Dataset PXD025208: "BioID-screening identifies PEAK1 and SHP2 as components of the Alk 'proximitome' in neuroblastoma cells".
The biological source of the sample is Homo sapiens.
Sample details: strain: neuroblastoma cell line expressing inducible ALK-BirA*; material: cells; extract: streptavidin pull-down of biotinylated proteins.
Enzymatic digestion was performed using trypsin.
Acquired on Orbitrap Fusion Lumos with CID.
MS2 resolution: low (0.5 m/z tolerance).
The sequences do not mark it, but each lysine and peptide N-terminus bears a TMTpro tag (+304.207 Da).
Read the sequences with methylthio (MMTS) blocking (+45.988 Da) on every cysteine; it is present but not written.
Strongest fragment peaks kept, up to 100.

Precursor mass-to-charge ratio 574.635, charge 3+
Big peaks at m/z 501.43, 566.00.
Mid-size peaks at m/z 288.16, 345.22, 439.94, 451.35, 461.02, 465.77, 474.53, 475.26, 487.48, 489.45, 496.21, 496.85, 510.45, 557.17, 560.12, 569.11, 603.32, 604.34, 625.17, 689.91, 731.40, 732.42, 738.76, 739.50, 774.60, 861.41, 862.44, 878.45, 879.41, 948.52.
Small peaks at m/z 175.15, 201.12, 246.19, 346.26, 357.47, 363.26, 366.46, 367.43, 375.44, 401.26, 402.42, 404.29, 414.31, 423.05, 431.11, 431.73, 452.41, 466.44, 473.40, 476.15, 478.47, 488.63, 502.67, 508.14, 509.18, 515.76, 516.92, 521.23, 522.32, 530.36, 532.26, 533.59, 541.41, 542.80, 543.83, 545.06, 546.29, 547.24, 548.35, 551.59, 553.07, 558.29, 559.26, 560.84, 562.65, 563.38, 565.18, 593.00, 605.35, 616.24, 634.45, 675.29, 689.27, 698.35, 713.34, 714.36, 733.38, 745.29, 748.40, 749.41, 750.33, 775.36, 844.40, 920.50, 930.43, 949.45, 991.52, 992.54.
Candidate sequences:
1. SELDELQEEVAR (almost certain)
PTMs: only the fixed ones; Elemental formula: C66[13C]7H121N17[15N]2O28; Explained intensity: 26%; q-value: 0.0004; Taxon: Homo sapiens; Precursor neutral mass: 1720.883 Da
Peak identities: 175.15 y1; 246.19 y2; 345.22 y3; 366.46 y6^2; 474.53 y4; 487.48 y8^2 or b6-18^2; 496.21 b6^2; 521.23 b2; 603.32 y5; 604.34 y5 M+1; 625.17 b8^2; 634.45 b3; 731.40 y6; 738.76 b10^2; 774.60 b11^2; 844.40 y7; 878.45 b5; 879.41 b5 M+1; 991.52 b6; 992.54 b6 M+1